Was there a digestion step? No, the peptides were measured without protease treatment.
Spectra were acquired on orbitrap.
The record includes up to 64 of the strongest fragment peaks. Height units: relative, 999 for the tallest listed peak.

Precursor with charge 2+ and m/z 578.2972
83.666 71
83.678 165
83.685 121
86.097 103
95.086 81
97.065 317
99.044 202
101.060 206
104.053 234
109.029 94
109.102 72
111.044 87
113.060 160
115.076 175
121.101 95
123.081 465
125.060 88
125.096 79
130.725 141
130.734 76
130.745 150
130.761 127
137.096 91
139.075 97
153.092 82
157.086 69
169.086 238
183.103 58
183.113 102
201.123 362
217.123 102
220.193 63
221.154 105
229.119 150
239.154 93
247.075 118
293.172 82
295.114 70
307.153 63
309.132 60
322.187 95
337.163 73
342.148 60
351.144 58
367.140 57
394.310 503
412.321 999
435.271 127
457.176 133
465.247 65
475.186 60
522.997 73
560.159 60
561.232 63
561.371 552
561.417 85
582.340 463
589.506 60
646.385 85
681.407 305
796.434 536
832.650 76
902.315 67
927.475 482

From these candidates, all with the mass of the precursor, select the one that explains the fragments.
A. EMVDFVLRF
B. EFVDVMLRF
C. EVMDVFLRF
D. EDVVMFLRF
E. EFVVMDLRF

Candidate C. The counts of b and y ions that match are 5 for A, 2 for B, 8 for C, 3 for D and 2 for E.

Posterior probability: 0.99
Fragment annotation:
mz,ion
86.10,imm L/I
104.05,imm M
201.12,a2
229.12,b2
322.19,y2
342.15,b3-H2O
435.27,y3
457.18,b4-H2O
475.19,b4
582.34,y4
681.41,y5
796.43,y6
927.48,y7